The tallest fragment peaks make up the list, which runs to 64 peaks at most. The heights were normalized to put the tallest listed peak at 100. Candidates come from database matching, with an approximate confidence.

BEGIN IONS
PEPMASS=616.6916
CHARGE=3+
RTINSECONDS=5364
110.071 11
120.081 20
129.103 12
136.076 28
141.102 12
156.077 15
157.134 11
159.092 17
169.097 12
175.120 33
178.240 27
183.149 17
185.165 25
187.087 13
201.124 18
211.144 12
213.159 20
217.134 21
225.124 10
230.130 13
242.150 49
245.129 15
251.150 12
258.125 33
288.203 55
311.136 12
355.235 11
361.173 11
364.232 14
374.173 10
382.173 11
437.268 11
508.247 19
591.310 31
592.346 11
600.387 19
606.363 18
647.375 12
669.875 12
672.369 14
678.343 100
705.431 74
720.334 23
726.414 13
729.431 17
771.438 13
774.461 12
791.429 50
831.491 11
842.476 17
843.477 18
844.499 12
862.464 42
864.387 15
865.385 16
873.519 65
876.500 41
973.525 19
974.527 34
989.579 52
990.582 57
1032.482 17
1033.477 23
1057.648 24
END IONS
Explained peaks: 175.120 [y1 +R], 288.203 [y2 +I], 591.310 [y5 +STD], 678.343 [y6 +S], 791.429 [y7 +I], 862.464 [y8 +A], 251.150 [b2 +IH], 364.232 [b3 +L], 606.363 [b5 +IE], 705.431 [b6 +V], 873.519 [b8 +PA], 437.268 [b8^2+], 1057.648 [b10 +LA], 110.071 [H immonium]
Shortlist:
  IHLIEVPALAISSTDIR (confidence 99%)
Elemental formula: C83H142N22O25
Monoisotopic mass: 1847.0516 Da
Explained intensity: 36%
Bond coverage: 11 of 16
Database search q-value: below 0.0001
Precursor neutral mass: 1847.053 Da
Order taken from the database: I1-H2, I4-E5, P7-A8, S13-D15
Probable co-eluting peptide: IQIFEGVVIGR (2+), giving 242.150 [b2], 355.235 [b3], 600.387 [y6], 729.431 [y7], 876.500 [y8], 989.579 [y9]

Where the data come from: Sample: Moorella thermoacetica ATCC 39073. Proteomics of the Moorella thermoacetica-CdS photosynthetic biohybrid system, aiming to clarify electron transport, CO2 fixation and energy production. Sample details: strain: ATCC 39073. Peptides were produced with trypsin as the protease. Which instrument and fragmentation? Orbitrap Fusion Lumos and HCD.